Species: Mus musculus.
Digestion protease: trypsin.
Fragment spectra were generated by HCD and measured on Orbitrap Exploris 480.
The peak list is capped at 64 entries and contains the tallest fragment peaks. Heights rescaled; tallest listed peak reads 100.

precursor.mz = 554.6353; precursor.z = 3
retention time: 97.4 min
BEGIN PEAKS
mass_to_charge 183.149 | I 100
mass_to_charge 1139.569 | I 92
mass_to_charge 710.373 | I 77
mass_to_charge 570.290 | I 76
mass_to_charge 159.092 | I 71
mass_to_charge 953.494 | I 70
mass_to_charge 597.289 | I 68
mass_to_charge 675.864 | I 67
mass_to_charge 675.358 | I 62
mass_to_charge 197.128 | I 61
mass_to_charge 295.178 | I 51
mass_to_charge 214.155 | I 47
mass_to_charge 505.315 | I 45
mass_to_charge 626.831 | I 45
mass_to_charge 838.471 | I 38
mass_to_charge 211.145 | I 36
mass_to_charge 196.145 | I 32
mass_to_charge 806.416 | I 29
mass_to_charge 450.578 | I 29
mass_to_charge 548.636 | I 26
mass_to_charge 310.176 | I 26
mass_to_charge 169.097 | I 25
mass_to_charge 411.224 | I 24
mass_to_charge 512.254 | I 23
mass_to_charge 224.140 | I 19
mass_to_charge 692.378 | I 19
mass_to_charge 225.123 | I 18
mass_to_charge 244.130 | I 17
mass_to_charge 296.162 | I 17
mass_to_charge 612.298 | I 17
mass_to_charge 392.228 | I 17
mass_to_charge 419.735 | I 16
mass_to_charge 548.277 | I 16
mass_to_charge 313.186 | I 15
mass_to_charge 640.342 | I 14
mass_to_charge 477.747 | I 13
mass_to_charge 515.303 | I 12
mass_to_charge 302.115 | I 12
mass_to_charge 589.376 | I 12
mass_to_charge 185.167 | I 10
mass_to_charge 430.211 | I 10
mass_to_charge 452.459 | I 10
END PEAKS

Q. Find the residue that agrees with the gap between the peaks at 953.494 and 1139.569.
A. They sit 186.075 apart, and that matches tryptophan (W) (residue mass 186.079).

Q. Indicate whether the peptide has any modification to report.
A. No, none.

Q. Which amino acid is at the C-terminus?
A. That is lysine (K).

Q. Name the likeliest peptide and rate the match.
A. QLAPIWDKLGETYK
Confidence in the match: 99%

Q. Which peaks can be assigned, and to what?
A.
ion	m/z
imm W	159.092
int. AP	169.097
int. PI-CO	183.149
int. PI	211.145
a2	214.155
b2-H2O	224.140
b2-NH3	225.123
int. DK	244.130
b3-H2O	295.178
b3-NH3	296.162
int. WD	302.115
y2	310.176
b3	313.186
b4-H2O	392.228
y3	411.224
y7++	419.735
int. WDK	430.211
y11+++	450.578
b5-H2O	505.315
prec-H2O+++	548.636
y9++	570.290
y5	597.289
y10++	626.831
int. PIWDK	640.342
y11++	675.358
y11++ 13C	675.864
b6-NH3	692.378
y6	710.373
b7-H2O	806.416
y7	838.471
y8	953.494
y9	1139.569